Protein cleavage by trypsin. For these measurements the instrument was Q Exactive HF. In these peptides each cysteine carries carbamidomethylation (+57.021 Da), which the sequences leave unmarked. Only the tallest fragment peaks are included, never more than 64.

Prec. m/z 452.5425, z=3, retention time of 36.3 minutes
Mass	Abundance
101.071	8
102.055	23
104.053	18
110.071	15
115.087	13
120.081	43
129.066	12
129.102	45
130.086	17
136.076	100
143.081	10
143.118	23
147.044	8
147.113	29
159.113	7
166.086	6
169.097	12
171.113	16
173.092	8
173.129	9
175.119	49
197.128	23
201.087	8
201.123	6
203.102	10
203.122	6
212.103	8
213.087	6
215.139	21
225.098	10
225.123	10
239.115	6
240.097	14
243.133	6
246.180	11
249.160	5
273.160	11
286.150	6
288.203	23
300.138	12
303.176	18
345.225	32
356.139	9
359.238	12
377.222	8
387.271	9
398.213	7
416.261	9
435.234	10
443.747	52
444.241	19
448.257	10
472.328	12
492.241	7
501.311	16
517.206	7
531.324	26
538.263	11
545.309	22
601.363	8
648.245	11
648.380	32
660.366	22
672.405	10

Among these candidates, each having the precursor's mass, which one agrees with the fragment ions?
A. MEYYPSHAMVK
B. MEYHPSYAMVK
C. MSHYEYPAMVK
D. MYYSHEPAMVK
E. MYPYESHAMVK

C - MSHYEYPAMVK.

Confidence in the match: confident
Peak labels: immonium E (102.055); immonium M (104.053); immonium H (110.071); y1-H2O (129.102); y1-NH3 (130.086); immonium Y (136.076); y1 (147.113); y2 (246.180); y5²⁺ (273.160); int PAM (300.138); b3 (356.139); y3 (377.222); y4 (448.257); int SHYE (517.206); y5 (545.309); b5 (648.245)